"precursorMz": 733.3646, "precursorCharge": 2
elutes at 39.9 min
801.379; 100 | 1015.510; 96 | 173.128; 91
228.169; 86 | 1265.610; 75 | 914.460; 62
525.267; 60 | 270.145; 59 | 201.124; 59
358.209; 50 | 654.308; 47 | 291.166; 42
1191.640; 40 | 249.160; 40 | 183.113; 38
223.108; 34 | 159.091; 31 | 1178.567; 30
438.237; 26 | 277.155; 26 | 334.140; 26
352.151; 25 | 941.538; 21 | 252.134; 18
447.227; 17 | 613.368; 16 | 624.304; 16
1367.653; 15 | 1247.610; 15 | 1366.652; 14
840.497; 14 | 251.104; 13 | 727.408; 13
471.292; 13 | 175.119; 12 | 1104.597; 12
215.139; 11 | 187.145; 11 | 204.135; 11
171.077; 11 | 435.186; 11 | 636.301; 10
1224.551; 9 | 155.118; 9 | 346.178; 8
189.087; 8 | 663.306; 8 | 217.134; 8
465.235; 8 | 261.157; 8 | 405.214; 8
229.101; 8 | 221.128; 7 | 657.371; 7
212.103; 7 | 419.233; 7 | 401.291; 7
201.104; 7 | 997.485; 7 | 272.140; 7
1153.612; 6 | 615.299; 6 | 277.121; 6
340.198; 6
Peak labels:
204.135 y2
291.166 y3
438.237 y4
525.267 y5
654.308 y6
801.379 y7
914.460 y8
1015.510 y9
1178.567 y10
1265.610 y11
1366.652 y12
201.124 b2
636.301 y6-18
1247.610 y11-18
624.304 y11-18^2
183.113 b2-18
270.145 b3-18
173.128 a2
171.077 TS-18 internal
187.145 TL-28 internal
189.087 TS internal
215.139 TL internal
223.108 SY-28 internal
251.104 SY internal
334.140 TSY-18 internal
352.151 TSY internal
465.235 SYTL internal
1367.653 y12 iso1
Rank 1: VTSYTLFESFSGK (near certain)
Theoretical neutral mass: 1464.7137 Da | Precursor mass error: +0.7 ppm | Intensity explained: 64% | Backbone bonds with an ion: 11 of 12 | From protein: Leukemia inhibitory factor receptor (LIFR, F6WDY0) | Precursor neutral mass: 1464.715 Da | Order taken from the database: G12-K13

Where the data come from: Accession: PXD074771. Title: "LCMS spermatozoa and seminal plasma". Organism(s): Equus caballus. Experimental condition: material: seminal plasma. Proteins were cut into peptides with trypsin. Instrument = Q Exactive HF; fragmentation = HCD.